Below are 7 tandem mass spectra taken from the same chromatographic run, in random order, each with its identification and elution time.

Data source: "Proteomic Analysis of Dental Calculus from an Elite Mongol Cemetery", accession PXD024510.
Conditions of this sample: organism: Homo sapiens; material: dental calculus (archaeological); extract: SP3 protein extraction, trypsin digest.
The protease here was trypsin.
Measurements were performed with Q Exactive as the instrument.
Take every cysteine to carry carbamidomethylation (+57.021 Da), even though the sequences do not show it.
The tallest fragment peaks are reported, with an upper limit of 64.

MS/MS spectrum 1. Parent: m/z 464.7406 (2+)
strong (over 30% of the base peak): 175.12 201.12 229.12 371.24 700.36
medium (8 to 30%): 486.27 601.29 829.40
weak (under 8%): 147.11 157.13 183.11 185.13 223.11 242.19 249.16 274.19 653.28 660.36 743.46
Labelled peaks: y1 = 175.12, y2 = 274.19, y3 = 371.24, y4 = 486.27, y5 = 601.29, y6 = 700.36, y7 = 829.40, b2 = 229.12, a2 = 201.12
Proposed peptide: VEVDDPVR (prob. 99%)
Recorded at 22.7 min

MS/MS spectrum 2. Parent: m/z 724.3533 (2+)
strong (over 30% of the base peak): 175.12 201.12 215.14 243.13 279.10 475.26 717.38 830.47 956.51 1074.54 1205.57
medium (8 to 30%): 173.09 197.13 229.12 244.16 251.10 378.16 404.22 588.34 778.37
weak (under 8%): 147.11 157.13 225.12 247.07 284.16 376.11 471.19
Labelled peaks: y1 = 175.12, y3 = 404.22, y4 = 475.26, y5 = 588.34, y6 = 717.38, y7 = 830.47, y9 = 1074.54, y10 = 1205.57, b2 = 243.13, b2-18 = 225.12, b4-18 = 471.19, a2 = 215.14, internal MD = 247.07, internal MDE = 376.11
Proposed peptide: EIMDELEIAQTR (prob. 90%)
Recorded at 51.7 min

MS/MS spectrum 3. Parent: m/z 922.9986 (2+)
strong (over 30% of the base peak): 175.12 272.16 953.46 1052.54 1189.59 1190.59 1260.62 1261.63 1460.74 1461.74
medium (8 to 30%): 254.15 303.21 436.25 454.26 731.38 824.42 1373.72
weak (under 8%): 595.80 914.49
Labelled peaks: y1 = 175.12, y2 = 303.21, y6 = 824.42, y7 = 953.46, y8 = 1052.54, y9 = 1189.59, y10 = 1260.62, y11 = 1373.72, y12 = 1460.74, b3 = 272.16, b3-18 = 254.15, b5-18 = 454.26, precursor-17(2+) = 914.49, y9 iso1 = 1190.59, y10 iso1 = 1261.63, y12 iso1 = 1461.74
Proposed peptide: GITISIAHVEYQTEKR (prob. 99%)
Recorded at 40.3 min

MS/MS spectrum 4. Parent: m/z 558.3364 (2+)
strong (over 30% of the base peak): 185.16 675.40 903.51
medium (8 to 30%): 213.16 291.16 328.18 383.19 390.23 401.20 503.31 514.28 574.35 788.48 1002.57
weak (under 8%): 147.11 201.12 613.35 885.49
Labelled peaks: y1 = 147.11, y3 = 291.16, y4 = 390.23, y5 = 503.31, y6 = 574.35, y7 = 675.40, y8 = 788.48, y9 = 903.51, y10 = 1002.57, b2 = 213.16, b3 = 328.18, b6 = 613.35, y9-18 = 885.49, a2 = 185.16, internal DLTA = 401.20
Proposed peptide: LVDLTALVGSK (prob. 99%)
Recorded at 61.3 min

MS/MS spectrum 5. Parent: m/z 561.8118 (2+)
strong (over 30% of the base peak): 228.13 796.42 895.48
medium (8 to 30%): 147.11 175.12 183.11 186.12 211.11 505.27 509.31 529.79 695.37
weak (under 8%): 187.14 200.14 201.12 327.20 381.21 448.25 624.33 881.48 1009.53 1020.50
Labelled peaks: y1 = 147.11, y3 = 381.21, y4 = 509.31, y5 = 624.33, y6 = 695.37, y7 = 796.42, y8 = 895.48, y8(2+) = 448.25, y9 = 1009.53, y9(2+) = 505.27, b2 = 228.13, b3 = 327.20, b2-17 = 211.11, a2 = 200.14, internal VT-18 = 183.11, internal VT = 201.12
Proposed peptide: LNVTADKFSK (prob. 99%)
Recorded at 22.3 min

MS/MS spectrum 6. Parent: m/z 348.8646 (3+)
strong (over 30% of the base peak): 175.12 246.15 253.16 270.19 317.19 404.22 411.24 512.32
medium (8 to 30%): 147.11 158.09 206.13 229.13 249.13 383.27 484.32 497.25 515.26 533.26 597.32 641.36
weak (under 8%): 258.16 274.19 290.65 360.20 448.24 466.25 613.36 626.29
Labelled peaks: y1 = 175.12, y2 = 246.15, y3 = 317.19, y4 = 404.22, y5 = 533.26, y8(2+) = 466.25, b2 = 270.19, b3 = 383.27, b4 = 512.32, b5 = 641.36, y1-17 = 158.09, y2-17 = 229.13, y5-18 = 515.26, b2-17 = 253.16, a4 = 484.32, a5 = 613.36
Proposed peptide: LRIEESAAR (prob. 99%)
Recorded at 17.1 min

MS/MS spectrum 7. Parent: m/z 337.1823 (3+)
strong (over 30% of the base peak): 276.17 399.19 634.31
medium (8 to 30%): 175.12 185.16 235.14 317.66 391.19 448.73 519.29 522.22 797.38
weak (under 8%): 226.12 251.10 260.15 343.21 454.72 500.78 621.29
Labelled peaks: y1 = 175.12, y2 = 276.17, y3 = 391.19, y4 = 519.29, y4(2+) = 260.15, y5 = 634.31, y5(2+) = 317.66, y6 = 797.38, y6(2+) = 399.19, y7(2+) = 448.73, a2 = 185.16, internal YDKD = 522.22
Proposed peptide: IVYDKDTR (prob. 99%)
Recorded at 14.4 min